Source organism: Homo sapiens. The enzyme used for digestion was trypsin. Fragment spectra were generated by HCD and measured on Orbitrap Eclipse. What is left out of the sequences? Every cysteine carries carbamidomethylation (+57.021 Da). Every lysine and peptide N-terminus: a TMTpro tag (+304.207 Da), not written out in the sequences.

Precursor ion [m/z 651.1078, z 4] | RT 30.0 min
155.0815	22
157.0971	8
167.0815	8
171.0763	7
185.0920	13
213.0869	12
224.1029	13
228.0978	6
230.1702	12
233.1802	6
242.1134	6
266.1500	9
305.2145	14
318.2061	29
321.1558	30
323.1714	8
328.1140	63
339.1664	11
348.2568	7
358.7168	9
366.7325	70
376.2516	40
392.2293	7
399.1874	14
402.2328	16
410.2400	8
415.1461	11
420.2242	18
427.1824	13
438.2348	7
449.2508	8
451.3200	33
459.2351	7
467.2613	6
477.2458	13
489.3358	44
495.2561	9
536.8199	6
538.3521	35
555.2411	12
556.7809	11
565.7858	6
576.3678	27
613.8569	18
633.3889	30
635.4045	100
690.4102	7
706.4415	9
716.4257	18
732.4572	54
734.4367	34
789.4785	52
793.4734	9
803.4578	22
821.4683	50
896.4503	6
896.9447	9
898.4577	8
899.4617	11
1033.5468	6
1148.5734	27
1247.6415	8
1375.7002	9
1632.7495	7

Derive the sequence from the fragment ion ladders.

Converting the precursor at m/z 651.1078 (4+) to neutral mass gives 2600.402 Da.

y ladder (C-terminus first), start = water + proton (19.018):
y1 451.3200: +432.3022 = K(+304.21)
y2 538.3521: +87.0321 = S
y3 635.4045: +97.0524 = P
y4 732.4572: +97.0527 = P
y5 789.4785: +57.0213 = G
The whole peptide (MH+) lies 1811.93 above the last y ion, matching a stretch that the mass alone does not identify

b series, reading in from the N-terminus, initial value a proton (1.007):
b1 376.2516: +375.2443 = A with the terminal +304.21
b2 489.3358: +113.0842 = L/I
b3 576.3678: +87.0320 = S
b4 633.3889: +57.0211 = G
b5 734.4367: +101.0478 = T
b6 821.4683: +87.0316 = S
b8 1033.5468: +212.0785 = a gap consistent with D + P
b9 1148.5734: +115.0266 = D
b10 1247.6415: +99.0681 = V
b11 1375.7002: +128.0587 = Q

Joining the ladders at b 1375.7002 and y 789.4785: 437.24 = a stretch that the mass alone does not identify

Partial sequence: ALSGTS(212.0785 Da)DVQ(437.24 Da)GPPSK. L = Leu or Ile.

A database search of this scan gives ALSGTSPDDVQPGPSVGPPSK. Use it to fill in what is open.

The gap of 212.0785 is PD, calculated 212.080.
The gap of 437.24 is PGPSV, calculated 437.227.
Peptide mass: 2600.394 Da (calculated).

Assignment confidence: 99%
Ion assignments:
155.0815  PG internal
157.0971  VG internal
167.0815  SP-H2O internal
185.0920  SP internal
213.0869  PD internal
224.1029  GPS-H2O internal
242.1134  GPS internal
305.2145  whole tag
318.2061  y3²⁺
328.1140  PDD internal
339.1664  PGPS internal
348.2568  a1
366.7325  y4²⁺
376.2516  b1
415.1461  SPDD internal
427.1824  PDDV internal
438.2348  PGPSV internal
451.3200  y1
489.3358  b2
495.2561  PGPSVG internal
536.8199  y8²⁺
538.3521  y2
555.2411  PDDVQ internal
576.3678  b3
613.8569  y10²⁺
633.3889  b4
635.4045  y3
706.4415  a5
716.4257  b5-H2O
732.4572  y4
734.4367  b5
789.4785  y5
793.4734  a6
803.4578  b6-H2O
821.4683  b6
1033.5468  b8
1148.5734  b9
1247.6415  b10
1375.7002  b11